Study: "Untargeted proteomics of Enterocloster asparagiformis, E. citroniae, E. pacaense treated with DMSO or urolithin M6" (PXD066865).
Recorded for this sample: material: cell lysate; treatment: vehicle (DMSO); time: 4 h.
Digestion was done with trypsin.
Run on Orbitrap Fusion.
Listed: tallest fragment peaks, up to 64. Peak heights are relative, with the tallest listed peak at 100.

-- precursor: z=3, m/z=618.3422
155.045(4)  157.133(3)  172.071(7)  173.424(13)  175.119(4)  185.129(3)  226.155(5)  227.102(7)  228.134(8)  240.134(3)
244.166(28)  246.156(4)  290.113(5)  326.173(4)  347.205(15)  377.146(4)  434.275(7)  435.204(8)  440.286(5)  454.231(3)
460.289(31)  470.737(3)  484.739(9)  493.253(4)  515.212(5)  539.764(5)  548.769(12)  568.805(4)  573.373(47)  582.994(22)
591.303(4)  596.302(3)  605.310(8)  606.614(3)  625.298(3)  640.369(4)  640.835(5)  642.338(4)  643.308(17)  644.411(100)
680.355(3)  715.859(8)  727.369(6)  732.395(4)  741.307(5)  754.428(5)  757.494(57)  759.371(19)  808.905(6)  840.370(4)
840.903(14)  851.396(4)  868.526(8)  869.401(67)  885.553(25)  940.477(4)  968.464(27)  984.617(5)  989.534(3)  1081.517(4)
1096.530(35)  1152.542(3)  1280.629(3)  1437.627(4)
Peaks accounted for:
mz,ion
157.133,int(IA-CO)
175.119,y1
185.129,int(IA)
226.155,b2
227.102,int(PE)
228.134,int(VQ)
246.156,y2
326.173,int(PEV)
347.205,y3
434.275,y8-H2O(2+)
435.204,b9(2+)
454.231,int(PEVQ)
460.289,y4
484.739,b10(2+)
515.212,int(PGDTGS)
539.764,b11-H2O(2+)
548.769,b11(2+)
573.373,y5
596.302,b12-H2O(2+)
605.310,b12(2+)
625.298,b7-H2O
640.369,y12-H2O(2+)
640.835,b13(2+)
643.308,b7
644.411,y6
757.494,y7
851.396,b9-H2O
868.526,y8-NH3
869.401,b9
885.553,y8
940.477,a10
968.464,b10
984.617,y9
1096.530,b11
Proposed peptide: KPGDTGSPEVQIAILTAR, very high, 99%
Chemical formula: C80H137N23O27
Calculated mass: 1852.0054 Da
Error: -0.4 ppm
Matched intensity: 73%
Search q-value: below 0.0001
Precursor neutral mass: 1852.005 Da